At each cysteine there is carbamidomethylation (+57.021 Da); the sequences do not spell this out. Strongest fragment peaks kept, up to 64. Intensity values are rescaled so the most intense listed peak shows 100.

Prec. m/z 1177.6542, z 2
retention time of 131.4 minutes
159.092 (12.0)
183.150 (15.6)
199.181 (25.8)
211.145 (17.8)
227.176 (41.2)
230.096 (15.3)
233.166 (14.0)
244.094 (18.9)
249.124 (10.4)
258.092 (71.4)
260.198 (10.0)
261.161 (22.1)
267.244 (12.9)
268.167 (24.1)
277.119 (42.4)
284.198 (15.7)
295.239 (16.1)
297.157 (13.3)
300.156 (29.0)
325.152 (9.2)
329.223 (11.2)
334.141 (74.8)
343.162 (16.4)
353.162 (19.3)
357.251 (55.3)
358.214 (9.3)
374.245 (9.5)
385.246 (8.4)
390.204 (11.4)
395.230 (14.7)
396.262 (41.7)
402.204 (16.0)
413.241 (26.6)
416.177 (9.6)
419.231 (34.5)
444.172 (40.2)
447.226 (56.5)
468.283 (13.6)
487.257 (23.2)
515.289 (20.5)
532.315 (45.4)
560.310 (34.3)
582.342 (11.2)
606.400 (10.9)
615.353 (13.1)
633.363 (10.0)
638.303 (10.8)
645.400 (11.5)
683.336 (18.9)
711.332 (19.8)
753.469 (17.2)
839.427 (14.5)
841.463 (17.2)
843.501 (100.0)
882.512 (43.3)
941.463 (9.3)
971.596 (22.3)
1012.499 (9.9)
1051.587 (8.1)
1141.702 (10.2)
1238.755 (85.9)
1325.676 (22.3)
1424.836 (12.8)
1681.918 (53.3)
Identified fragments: y2 at 260.198, y3 at 357.251, y5 at 633.363, y7 at 843.501, y8 at 971.596, y10 at 1141.702, y11 at 1238.755, y12 at 1424.836, y14 at 1681.918, y14++ at 841.463, b2 at 227.176, b3 at 374.245, b5 at 560.310, y4-H2O at 468.283, y5-H2O at 615.353, a2 at 199.181, a5 at 532.315, int(GIP) at 268.167, int(EGI) at 300.156, int(FEG) at 334.141, int(PLF) at 358.214, int(LFE) at 390.204, int(PGLK) at 396.262, int(PCW) at 444.172, int(LFEG) at 447.226, int(PLFE) at 487.257, int(PGLKPL) at 606.400, int(PCWPGL) at 711.332, imm(W) at 159.092
Proposed peptides: {"ILFEGIPCWPGLKPLFEPLK": "99%"}
Modified residues: only the fixed ones; Chemical formula: C116H176N24O26S; Calculated mass: 2353.2908 Da; Error: +1.3 ppm; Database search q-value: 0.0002; Protein match: R-phenyllactate dehydratase, medium subunit (fldB, D5RC20); Taxon: Fusobacterium nucleatum; Stretches of unproven order: E4-G5, P7-C8, G11-L12, P14-L15, F16-E17, L19-K20
Probably mixed in: ENVVNTVGAGDSVVAGFVSCMLK [z=2] - b2 at 244.094, b3 at 343.162, y5 at 638.303, y8 at 941.463, y9 at 1012.499

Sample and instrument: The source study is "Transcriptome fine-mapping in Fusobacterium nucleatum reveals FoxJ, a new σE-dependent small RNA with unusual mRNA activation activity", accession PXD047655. Species of origin: Fusobacterium nucleatum subsp. nucleatum ATCC 23726. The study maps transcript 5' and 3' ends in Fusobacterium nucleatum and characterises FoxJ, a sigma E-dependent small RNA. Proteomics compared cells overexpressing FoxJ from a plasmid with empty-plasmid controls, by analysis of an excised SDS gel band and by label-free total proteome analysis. The sample: strain: ATCC 23726; material: cells; genome: NZ_CP028109.1. The proteins underwent trypsin digestion. Note that the data were acquired on Orbitrap Fusion with HCD fragmentation.